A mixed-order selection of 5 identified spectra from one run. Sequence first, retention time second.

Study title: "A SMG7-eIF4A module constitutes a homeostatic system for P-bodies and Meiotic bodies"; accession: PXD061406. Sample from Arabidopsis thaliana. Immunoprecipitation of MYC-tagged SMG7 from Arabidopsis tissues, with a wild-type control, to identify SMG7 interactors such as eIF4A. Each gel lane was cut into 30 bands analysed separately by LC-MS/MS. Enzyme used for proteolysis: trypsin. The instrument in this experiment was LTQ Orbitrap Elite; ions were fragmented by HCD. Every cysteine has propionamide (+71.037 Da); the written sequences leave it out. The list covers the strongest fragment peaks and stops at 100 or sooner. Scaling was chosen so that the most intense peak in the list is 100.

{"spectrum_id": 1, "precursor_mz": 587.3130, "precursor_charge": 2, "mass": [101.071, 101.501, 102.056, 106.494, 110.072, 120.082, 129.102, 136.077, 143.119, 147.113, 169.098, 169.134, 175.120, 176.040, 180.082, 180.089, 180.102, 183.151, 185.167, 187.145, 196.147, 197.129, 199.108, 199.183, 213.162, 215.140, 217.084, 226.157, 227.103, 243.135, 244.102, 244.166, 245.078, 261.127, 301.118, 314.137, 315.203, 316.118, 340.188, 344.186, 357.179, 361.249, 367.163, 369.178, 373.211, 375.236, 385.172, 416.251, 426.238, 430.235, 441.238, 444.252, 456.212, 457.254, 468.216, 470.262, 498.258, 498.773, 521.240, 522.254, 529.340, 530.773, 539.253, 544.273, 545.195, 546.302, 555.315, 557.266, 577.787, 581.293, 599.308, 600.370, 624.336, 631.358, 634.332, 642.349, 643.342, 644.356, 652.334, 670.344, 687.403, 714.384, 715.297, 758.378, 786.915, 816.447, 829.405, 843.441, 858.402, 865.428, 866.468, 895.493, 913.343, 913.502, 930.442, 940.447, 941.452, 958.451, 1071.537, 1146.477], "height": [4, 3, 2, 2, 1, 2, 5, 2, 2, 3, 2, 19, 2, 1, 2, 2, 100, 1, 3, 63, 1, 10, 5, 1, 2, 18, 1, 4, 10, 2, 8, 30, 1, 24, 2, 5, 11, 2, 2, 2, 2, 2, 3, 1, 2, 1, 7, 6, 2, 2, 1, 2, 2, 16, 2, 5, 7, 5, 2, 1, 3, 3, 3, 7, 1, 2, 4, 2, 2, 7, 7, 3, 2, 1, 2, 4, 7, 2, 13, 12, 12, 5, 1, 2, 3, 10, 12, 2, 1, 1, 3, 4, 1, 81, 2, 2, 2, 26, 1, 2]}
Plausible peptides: {"LM(ox)PESALTAPK": "99%"}
Fragment ions: y9 913.502, y2 244.166, b2 261.127, y9 2+ 457.254, y7 687.403, y3 315.203, y8 816.447, b2-CH4SO 197.129, PESA internal 385.172, b6-CH4SO 581.293, PESALT internal 599.308, PESAL internal 498.258, y4 416.251, y1-H2O 129.102, y10-CH4SO 2+ 498.773, PES internal 314.137, prec-CH4SO 2+ 555.315, y2-H2O 226.157, y9-H2O 895.493, y6 600.370, y1 147.113, y10 2+ 530.773, y5 529.340, b9-CH4SO 866.468, E immonium 102.056, SALT internal 373.211, b7 758.378, y10-NH3 2+ 522.254
RT (min): 34.2

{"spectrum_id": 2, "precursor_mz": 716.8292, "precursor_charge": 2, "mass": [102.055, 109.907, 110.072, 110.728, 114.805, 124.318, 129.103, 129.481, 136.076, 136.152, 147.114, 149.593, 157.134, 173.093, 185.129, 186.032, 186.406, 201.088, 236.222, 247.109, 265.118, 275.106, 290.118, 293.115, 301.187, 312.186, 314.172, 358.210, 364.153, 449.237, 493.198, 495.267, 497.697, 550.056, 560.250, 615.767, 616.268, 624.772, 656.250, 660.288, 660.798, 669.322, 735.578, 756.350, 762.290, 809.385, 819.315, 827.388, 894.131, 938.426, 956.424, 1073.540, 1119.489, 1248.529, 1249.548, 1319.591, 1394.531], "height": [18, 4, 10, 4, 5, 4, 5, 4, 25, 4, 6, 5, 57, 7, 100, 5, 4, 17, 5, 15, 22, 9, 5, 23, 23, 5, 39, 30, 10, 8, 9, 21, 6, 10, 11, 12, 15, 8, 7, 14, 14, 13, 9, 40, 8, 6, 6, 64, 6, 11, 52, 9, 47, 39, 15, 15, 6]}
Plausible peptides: {"LAEYEASCHGPGK": "99%"}
Fragment ions: b2 185.129, y8 827.388, a2 157.134, y9 956.424, y10 1119.489, y7 756.350, b3 314.172, y11 1248.529, y4 358.210, Y immonium 136.076, EY internal 293.115, y3 301.187, EY-CO internal 265.118, y5 495.267, E immonium 102.055, AE internal 201.088, y12 1319.591, y11-NH3 2+ 616.268, y12 2+ 660.288, y6 669.322, y11-H2O 2+ 615.767, y9-H2O 938.426, y10 2+ 560.250, AEY internal 364.153, H immonium 110.072, AEYE internal 493.198, EY-H2O internal 275.106, y11 2+ 624.772, AE-CO internal 173.093, y8-H2O 809.385, y1 147.114, y1-H2O 129.103
RT (min): 26.0

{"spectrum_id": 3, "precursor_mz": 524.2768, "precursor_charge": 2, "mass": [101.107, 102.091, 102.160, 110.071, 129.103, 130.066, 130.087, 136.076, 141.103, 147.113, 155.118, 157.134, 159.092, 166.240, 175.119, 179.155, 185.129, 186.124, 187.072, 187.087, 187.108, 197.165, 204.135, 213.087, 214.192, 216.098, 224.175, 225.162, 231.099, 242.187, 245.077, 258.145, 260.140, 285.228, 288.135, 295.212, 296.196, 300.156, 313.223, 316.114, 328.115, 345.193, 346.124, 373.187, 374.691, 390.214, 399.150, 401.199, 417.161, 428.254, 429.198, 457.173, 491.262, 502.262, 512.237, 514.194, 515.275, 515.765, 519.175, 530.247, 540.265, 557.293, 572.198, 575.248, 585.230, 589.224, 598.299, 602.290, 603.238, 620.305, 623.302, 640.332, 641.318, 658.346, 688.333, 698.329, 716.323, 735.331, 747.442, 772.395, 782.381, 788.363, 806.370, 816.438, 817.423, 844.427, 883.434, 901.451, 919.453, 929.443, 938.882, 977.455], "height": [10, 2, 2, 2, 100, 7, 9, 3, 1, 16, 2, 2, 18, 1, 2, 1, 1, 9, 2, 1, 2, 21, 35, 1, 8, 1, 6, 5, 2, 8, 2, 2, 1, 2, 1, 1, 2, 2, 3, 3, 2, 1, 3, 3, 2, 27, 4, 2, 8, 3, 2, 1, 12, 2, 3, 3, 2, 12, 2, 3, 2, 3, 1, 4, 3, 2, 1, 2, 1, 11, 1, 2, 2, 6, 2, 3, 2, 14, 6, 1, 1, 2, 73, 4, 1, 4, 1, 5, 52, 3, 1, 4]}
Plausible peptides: {"KLADETWGK": "99%"}
Fragment ions: y1-H2O 129.103, y7 806.370, y8 919.453, y2 204.135, y3 390.214, W immonium 159.092, y1 147.113, y6 735.331, y4 491.262, prec-NH3 2+ 515.765, y5 620.305, a1 101.107, y1-NH3 130.087, y2-H2O 186.124, b2 242.187, a2 214.192, ADET internal 417.161, b6 658.346, b2-H2O 224.175, b2-NH3 225.162, b8 901.451, b7 844.427, b4 428.254, ADE internal 316.114, DET internal 346.124, b3 313.223, y3-NH3 373.187, b5 557.293, LA-CO internal 157.134, AD internal 187.072, y2-NH3 187.108, LADE internal 429.198, b6-H2O 640.332, b6-NH3 641.318, y7-H2O 788.363, y5-H2O 602.290, b3-NH3 296.196, b5-NH3 540.265, LAD internal 300.156, a3 285.228, prec-H2O 2+ 515.275, DE internal 245.077, DET-H2O internal 328.115, ET internal 231.099, b8-H2O 883.434, LA internal 185.129, TW-CO internal 260.140, ET-H2O internal 213.087, b3-H2O 295.212, TW internal 288.135
RT (min): 28.6

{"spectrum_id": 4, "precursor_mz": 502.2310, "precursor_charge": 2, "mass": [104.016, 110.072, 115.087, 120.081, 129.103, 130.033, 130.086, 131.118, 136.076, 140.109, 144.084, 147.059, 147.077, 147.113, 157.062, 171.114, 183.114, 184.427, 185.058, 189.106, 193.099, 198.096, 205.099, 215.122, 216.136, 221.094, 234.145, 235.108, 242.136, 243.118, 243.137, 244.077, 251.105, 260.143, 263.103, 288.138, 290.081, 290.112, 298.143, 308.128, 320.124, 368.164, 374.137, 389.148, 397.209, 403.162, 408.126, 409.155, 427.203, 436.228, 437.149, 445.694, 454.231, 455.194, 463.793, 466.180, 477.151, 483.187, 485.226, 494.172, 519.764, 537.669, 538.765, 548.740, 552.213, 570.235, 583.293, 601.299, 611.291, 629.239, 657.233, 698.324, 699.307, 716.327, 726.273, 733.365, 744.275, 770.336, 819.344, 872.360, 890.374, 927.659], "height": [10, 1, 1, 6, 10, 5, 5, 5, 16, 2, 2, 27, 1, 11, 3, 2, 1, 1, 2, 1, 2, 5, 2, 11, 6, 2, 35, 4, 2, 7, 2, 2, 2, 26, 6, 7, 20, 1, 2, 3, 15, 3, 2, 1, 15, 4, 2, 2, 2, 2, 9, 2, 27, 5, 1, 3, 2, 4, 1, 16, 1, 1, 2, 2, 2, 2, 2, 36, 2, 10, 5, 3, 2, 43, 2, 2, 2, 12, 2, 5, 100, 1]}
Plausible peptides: {"ICDFGYSK": "99%"}
Fragment ions: y7 890.374, y6 716.327, y5 601.299, y2 234.145, y4 454.231, a2 260.143, CD internal 290.081, Y immonium 136.076, CDFG internal 494.172, y3 397.209, DFG internal 320.124, y1 147.113, y1-H2O 129.103, CDF internal 437.149, b2 288.138, F immonium 120.081, y2-H2O 216.136, DF internal 263.103, y7-H2O 872.360, y1-NH3 130.086, FGYS internal 455.194, DF-CO internal 235.108, DFGY internal 483.187, b3 403.162, FGY internal 368.164, YS internal 251.105, GY internal 221.094, GY-CO internal 193.099, y7 2+ 445.694, FG internal 205.099, y6-NH3 699.307, y5-H2O 583.293
RT (min): 34.4

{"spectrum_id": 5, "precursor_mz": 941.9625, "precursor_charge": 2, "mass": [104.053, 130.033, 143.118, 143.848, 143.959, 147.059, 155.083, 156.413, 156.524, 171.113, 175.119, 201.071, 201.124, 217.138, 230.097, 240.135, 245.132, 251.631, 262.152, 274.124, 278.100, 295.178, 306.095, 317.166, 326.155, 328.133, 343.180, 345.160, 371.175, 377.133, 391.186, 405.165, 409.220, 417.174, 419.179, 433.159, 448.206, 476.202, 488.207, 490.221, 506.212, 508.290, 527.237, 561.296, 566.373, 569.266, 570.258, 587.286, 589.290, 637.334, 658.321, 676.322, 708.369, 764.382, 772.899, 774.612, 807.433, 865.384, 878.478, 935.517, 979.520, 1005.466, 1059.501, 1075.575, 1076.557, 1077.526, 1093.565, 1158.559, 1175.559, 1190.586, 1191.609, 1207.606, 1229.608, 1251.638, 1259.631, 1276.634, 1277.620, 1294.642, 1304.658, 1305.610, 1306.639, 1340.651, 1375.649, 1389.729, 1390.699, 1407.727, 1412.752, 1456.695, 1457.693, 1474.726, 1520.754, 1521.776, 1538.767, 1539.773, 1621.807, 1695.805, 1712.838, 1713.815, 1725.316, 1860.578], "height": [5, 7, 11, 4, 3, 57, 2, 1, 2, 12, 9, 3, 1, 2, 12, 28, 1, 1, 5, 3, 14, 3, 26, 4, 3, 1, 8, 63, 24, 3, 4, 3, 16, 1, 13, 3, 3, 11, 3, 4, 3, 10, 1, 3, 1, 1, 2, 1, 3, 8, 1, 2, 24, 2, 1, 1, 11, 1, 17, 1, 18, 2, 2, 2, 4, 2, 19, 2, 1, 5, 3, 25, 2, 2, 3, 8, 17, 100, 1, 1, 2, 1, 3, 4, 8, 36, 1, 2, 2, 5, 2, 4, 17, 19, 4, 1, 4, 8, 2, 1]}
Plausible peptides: {"AVCMISNNTAVAEVFSR": "99%"}
Fragment ions: y12 1294.642, b3 345.160, y13 1407.727, CM internal 306.095, y11 1207.606, y6 708.369, y14 isotope 1539.773, y10 1093.565, y9 979.520, y14 1538.767, y12-NH3 1277.620, y8 878.478, y3 409.220, CM-CO internal 278.100, CMI internal 419.179, b2 171.113, a2 143.118, y7 807.433, b4 476.202, y4 508.290, y1 175.119, y12-H2O 1276.634, y13-NH3 1390.699, y5 637.334, y2 262.152, y11-NH3 1190.586, M immonium 104.053, b14 1474.726, a3 317.166, y13-H2O 1389.729, y15 1712.838, CMIS internal 506.212, b13 1375.649, VC internal 274.124, b5 589.290, VCM internal 405.165, a4 448.206, MI-CO internal 217.138, b9 1005.466, b14-NH3 1457.693, y14-H2O 1520.754, b6 676.322, b14-H2O 1456.695, MI internal 245.132, y15-NH3 1695.805, b11 1175.559, SNNT internal 417.174, IS internal 201.124
RT (min): 47.6